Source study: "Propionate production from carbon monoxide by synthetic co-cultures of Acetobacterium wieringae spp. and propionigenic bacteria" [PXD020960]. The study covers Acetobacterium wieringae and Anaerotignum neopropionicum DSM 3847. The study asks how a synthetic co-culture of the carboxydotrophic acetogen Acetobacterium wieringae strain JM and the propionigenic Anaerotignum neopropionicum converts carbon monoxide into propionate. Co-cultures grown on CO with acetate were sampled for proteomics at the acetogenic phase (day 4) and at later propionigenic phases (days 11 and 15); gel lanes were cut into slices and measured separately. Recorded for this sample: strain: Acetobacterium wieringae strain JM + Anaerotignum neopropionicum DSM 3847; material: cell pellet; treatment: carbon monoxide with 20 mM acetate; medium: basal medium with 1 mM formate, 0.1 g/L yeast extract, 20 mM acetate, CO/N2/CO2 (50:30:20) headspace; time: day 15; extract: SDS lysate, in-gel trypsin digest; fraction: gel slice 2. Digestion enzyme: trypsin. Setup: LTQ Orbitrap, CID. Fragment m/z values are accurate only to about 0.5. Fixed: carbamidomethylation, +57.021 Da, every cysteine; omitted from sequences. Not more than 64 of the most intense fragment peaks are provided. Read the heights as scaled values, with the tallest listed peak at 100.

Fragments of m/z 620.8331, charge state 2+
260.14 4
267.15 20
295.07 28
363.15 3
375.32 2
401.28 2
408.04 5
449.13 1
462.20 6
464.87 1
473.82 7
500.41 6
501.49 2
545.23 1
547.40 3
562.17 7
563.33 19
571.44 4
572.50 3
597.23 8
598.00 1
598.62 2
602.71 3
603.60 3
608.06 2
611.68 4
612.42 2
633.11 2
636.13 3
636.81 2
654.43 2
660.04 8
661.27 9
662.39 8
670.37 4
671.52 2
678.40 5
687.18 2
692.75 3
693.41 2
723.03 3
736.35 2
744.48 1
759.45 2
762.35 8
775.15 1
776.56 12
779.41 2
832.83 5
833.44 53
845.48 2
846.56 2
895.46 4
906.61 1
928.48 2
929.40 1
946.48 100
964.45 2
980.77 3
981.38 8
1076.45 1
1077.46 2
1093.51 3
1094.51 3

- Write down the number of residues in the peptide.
  Residues: 11.

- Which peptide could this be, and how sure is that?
  FFLGNVTSDLK
Probability: 0.99
Not ruled out: none

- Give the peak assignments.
  946.48 -> y9 | 833.44 -> y8 | 295.07 -> b2 | 267.15 -> a2 | 563.33 -> y5 | 776.56 -> y7 | 661.27 -> b6-NH3 | 762.35 -> b7-NH3 | 981.38 -> b9 | 562.17 -> b5-NH3 | 473.82 -> y9²⁺ | 462.20 -> y4 | 678.40 -> b6 | 260.14 -> y2 | 547.40 -> y10²⁺ | 1093.51 -> y10